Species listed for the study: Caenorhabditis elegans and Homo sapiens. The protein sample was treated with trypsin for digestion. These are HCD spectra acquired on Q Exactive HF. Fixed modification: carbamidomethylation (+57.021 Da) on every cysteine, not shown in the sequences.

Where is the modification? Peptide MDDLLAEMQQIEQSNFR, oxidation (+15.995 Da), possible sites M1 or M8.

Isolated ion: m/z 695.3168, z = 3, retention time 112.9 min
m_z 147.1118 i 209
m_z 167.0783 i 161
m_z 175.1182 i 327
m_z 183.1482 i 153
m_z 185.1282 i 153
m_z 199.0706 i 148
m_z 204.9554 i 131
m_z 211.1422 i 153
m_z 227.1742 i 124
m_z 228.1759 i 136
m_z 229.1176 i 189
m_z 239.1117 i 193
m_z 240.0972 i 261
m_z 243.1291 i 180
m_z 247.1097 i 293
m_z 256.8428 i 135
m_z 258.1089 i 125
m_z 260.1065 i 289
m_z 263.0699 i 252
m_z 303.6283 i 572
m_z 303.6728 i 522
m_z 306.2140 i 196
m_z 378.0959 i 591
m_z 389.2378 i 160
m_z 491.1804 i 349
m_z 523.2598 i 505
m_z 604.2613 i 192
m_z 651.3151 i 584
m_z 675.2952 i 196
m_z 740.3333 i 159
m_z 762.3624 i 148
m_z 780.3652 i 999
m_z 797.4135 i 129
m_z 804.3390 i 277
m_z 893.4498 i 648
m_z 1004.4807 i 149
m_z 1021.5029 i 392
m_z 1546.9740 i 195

Take b3 at 378.0959, b4 at 491.1804 and b7 at 804.3390: this evidence fits M1 and not M8. The modification is located at M1, i.e. M[+15.9949]DDLLAEMQQIEQSNFR.

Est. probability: 99%
Peak assignments: {"175.1182": "y1", "185.1282": "internal-LA", "199.0706": "b2-CH4SO", "227.1742": "internal-LL", "229.1176": "internal-DL", "240.0972": "internal-EQ-H2O", "258.1089": "internal-EQ", "260.1065": "internal-MQ", "263.0699": "b2", "378.0959": "b3", "491.1804": "b4", "523.2598": "y4", "604.2613": "b5", "651.3151": "y5", "675.2952": "b6", "762.3624": "y6-H2O", "780.3652": "y6", "804.3390": "b7", "893.4498": "y7", "1004.4807": "y8-NH3", "1021.5029": "y8"}